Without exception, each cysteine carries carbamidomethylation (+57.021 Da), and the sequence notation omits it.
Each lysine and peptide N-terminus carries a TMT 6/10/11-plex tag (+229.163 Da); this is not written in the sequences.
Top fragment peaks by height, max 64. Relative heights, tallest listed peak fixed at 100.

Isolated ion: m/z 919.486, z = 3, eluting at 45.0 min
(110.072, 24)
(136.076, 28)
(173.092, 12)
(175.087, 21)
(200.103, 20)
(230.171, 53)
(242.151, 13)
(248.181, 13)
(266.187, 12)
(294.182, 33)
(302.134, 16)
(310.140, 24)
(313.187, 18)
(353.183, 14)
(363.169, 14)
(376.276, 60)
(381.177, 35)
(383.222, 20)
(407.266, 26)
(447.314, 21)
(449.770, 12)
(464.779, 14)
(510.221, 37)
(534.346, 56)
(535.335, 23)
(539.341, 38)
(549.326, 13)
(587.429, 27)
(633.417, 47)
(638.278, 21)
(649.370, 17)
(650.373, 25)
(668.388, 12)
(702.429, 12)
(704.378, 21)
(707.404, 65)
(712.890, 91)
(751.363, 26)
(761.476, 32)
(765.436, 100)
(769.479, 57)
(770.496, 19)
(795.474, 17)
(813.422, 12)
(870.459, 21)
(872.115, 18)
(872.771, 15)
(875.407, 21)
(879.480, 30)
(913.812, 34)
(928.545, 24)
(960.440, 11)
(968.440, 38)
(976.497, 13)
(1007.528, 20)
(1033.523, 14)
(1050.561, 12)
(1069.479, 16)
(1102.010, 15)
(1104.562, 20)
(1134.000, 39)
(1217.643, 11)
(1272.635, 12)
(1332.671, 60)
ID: TFATYGYALDPSLDNHQVSAK (prob. 99%)
Modifications: only the fixed ones; Share of listed intensity explained: 37%; Bonds covered: 13 of 20; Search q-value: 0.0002; Protein match: Pre-mRNA-processing factor 17 (Cdc40, B2RYC1); Order not shown by the fragments: T1-A3, Y5-G6, P11-N15
Assignments: y11++ 712.890, b10 1332.671, y1 376.276, y3 534.346, cleaved tag 230.171, y4 633.417, p-NH3+++ 913.812, y5 761.476, imm. Y 136.076, b4 650.373, imm. H 110.072, y2 447.314, y11-NH3++ 704.378, b6 870.459, b8 1104.562, b7 1033.523, b3 549.326, y6++ 449.770, b9 1217.643

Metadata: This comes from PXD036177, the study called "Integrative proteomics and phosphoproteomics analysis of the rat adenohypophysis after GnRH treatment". Source species: Rattus norvegicus. Sample details: material: adenohypophysis; multiplexed conditions: negative control and GnRH (gonadorelin) treated. Protein digestion was performed with trypsin. Mass spectrometer: Q Exactive HF. Fragmentation method: HCD.